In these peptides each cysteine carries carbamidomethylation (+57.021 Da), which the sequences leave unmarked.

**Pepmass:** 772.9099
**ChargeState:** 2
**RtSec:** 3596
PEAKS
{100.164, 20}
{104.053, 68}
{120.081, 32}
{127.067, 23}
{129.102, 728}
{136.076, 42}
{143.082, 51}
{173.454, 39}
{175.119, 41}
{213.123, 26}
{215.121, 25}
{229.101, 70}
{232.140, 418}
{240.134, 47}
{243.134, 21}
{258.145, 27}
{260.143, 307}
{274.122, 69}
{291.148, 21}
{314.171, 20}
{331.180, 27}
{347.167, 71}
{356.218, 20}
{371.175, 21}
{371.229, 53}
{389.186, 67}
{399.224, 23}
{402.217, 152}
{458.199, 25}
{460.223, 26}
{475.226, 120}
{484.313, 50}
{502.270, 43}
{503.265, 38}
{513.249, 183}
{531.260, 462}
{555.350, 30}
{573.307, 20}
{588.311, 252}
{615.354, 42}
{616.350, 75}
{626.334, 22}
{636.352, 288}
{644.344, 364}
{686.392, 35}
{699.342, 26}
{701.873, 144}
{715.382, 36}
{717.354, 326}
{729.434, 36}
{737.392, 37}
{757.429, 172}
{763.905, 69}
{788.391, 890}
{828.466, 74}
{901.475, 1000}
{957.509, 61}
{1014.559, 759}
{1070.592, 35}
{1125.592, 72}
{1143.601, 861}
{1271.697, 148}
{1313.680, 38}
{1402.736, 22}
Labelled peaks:
104.05,imm. M
143.08,b2
175.12,y1
232.14,y2
240.13,internal KE-18
243.13,internal EI
258.15,internal KE
260.14,internal MK
274.12,b3
314.17,internal LAE
331.18,internal AMK
347.17,y3
356.22,internal EIL
371.18,internal MKE-18
371.23,internal KEI
389.19,internal MKE
402.22,b4
458.20,y4-17
460.22,internal AMKE
475.23,y4
484.31,internal KEIL
502.27,internal MKEI
503.27,a5
513.25,b5-18
531.26,b5
588.31,y5
616.35,a6
626.33,b6-18
636.35,y11^2
644.34,b6
699.34,y6-18
701.87,y12^2
717.35,y6
729.43,a7
737.39,y13^2
757.43,b7
763.91,p-18^2
788.39,y7
828.47,b8
901.48,y8
957.51,b9
1014.56,y9
1070.59,b10
1125.59,y10-18
1143.60,y10
1271.70,y11
1313.68,b12
1402.74,y12
ID: AAMKEILAEIQDGR
Confidence: 0.99
Elemental formula: C65H113N19O22S; Calculated mass: 1543.8028 Da; Cleavages seen: 13 of 13; Measured neutral mass: 1543.805 Da

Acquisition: Species in the dataset: Sulfurospirillum multivorans and Sulfurospirillum cavolei NBRC 109482. The protease used was trypsin. For these measurements the instrument was Orbitrap Fusion and fragmentation was done by HCD.